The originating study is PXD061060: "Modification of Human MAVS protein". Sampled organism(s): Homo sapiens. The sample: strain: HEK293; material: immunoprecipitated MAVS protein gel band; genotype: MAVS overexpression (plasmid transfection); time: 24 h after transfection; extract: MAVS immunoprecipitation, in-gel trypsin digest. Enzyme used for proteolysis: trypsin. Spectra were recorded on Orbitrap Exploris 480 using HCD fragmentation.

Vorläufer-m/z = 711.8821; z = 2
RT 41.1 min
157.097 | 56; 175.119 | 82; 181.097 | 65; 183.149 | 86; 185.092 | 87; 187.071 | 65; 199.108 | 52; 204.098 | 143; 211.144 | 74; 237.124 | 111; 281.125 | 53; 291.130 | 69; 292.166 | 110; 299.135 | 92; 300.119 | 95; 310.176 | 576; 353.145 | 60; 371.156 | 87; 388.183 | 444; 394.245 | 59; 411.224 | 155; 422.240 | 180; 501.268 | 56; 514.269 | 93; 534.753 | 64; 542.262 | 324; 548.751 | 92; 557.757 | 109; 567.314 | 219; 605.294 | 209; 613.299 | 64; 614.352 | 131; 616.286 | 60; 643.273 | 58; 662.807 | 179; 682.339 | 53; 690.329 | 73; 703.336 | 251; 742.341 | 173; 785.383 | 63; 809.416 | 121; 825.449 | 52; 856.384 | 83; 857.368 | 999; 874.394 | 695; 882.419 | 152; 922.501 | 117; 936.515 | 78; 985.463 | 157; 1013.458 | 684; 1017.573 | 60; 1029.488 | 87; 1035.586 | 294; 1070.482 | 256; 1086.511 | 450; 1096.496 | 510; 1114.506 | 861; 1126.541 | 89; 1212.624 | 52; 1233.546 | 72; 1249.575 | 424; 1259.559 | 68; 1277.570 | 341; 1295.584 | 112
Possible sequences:
  LPTSSKPPGAVPSNA [0.90]
Precursor error: -1.3 ppm
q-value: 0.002
Organism: Homo sapiens
Specificity: one end was not made by the enzyme
Residues the ladder does not order: L1-P2, T3-K6, P7-A10, N14-A15
Explained peaks: 204.098 y2 | 291.130 y3 | 388.183 y4 | 809.416 y9 | 1212.624 y13 | 211.144 b2 | 614.352 b6 | 936.515 b10 | 1035.586 b11 | 187.071 y2-NH3 | 371.156 y4-NH3 | 1017.573 b11-H2O | 183.149 a2